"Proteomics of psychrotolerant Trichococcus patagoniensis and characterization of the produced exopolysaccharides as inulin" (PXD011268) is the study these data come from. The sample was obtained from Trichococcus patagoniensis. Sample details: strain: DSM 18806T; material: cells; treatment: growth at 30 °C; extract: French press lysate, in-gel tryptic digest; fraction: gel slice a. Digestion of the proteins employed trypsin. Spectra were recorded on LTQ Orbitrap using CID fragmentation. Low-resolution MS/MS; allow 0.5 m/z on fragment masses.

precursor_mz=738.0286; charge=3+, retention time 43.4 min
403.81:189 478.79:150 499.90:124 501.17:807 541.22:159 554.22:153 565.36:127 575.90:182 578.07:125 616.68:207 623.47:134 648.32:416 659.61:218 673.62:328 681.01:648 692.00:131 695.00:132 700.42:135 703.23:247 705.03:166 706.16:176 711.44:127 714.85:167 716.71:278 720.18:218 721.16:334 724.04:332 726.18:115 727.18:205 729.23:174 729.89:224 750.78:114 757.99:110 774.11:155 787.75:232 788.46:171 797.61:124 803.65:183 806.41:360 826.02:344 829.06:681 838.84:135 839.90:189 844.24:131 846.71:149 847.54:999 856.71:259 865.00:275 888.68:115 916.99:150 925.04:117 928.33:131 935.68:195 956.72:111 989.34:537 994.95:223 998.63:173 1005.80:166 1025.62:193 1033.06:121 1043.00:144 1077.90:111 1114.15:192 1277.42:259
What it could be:
* M[+15.9949]VDGVVLVVDAYEGTM[+15.9949]PQTR [almost certain, 99%]
Molecular formula: C94H154N24O33S2; Calculated monoisotopic mass: 2211.0552 Da; Error: +4.0 ppm; Share of listed intensity explained: 21%; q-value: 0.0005; Species: Trichococcus patagoniensis
Fragment ions: b16-H2O++ or y15++ = 847.54; y4 = 501.17; y5 = 648.32; y7 = 806.41; b12 = 1277.42; b9 = 928.33; y19++ = 1033.06